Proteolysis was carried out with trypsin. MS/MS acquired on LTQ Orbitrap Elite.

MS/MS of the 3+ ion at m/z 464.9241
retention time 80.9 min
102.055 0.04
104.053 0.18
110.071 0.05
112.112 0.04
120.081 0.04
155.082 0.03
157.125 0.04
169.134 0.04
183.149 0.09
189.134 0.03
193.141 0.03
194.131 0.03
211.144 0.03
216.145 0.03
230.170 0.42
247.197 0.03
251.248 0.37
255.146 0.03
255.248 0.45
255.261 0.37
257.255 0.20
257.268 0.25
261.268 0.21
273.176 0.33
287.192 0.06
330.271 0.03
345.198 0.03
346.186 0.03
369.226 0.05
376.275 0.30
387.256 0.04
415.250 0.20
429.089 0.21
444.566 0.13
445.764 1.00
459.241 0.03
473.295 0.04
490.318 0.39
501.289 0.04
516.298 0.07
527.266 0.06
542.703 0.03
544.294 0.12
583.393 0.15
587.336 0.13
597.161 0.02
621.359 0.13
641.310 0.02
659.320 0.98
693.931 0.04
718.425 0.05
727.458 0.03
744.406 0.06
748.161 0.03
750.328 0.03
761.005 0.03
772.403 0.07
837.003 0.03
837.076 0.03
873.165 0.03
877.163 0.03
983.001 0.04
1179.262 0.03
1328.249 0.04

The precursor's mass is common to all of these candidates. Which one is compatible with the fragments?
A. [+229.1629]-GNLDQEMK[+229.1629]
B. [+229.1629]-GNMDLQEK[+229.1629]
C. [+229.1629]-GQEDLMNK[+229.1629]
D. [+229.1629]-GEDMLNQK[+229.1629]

C - [+229.1629]-GQEDLMNK[+229.1629]. A count of matched b and y ions gives 2 for A, 2 for B, 8 for C and 2 for D.

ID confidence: 99%
Explained peaks: Imm-E (102.055), Imm-M (104.053), cleaved tag (230.170), b1 (287.192), y1 (376.275), a2 (387.256), b2 (415.250), y2-NH3 (473.295), y2 (490.318), a3 (516.298), b3-NH3 (527.266), b3 (544.294), y3 (621.359), b4-H2O (641.310), b4 (659.320), a5 (744.406), b5 (772.403)